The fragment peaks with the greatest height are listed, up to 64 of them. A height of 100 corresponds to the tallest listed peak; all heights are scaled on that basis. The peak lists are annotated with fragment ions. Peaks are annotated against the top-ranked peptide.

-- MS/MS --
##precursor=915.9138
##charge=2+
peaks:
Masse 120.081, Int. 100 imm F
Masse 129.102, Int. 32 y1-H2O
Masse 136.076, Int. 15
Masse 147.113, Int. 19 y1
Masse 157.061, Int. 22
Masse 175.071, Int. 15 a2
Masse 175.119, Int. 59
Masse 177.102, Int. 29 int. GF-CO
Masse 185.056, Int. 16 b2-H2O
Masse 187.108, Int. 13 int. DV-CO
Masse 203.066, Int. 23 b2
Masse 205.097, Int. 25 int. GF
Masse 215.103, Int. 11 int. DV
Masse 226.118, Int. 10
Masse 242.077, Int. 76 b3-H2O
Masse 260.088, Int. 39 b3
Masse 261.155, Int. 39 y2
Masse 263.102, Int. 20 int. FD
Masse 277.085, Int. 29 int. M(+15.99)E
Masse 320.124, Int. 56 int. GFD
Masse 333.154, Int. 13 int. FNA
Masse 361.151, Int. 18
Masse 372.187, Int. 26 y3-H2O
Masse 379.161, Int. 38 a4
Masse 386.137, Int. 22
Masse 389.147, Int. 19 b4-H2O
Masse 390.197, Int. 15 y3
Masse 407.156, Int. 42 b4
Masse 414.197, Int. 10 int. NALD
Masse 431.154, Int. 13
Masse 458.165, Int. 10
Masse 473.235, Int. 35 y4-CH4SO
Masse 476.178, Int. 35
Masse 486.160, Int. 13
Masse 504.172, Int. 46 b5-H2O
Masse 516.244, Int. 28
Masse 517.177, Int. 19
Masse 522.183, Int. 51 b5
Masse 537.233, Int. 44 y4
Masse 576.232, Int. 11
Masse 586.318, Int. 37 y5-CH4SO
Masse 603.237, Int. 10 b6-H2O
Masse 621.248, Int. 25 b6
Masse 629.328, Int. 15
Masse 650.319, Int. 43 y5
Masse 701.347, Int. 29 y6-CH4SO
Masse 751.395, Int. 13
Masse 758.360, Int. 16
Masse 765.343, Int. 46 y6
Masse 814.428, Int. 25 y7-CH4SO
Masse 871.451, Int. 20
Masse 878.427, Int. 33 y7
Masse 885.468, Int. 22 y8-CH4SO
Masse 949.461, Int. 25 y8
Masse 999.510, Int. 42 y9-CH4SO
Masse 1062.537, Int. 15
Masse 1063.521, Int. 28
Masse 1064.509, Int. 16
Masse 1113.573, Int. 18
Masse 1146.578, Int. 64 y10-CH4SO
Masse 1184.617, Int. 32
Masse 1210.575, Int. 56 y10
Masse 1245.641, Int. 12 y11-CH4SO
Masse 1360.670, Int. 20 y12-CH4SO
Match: N(+0.98)SGFDVFNALDLM(+15.99)ENK (prob. 99%)
Monoisotopic mass: 1829.8142 Da
Error: -0.6 ppm
Intensity explained: 75%
Organism: Spodoptera frugiperda

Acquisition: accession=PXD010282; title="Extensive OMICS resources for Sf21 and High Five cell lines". Species listed for the study: Spodoptera frugiperda and Trichoplusia ni. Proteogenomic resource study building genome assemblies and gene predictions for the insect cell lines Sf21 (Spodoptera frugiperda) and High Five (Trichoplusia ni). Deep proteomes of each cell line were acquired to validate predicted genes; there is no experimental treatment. The sample: strain: Sf21; material: cells; extract: tryptic peptides, high pH reversed-phase prefractionated; method: MaxQuant Andromeda peak list, HCD FTMS. The proteins had been digested by trypsin. Processing: isotope clusters collapsed and converted to charge 1; other peaks left as measured.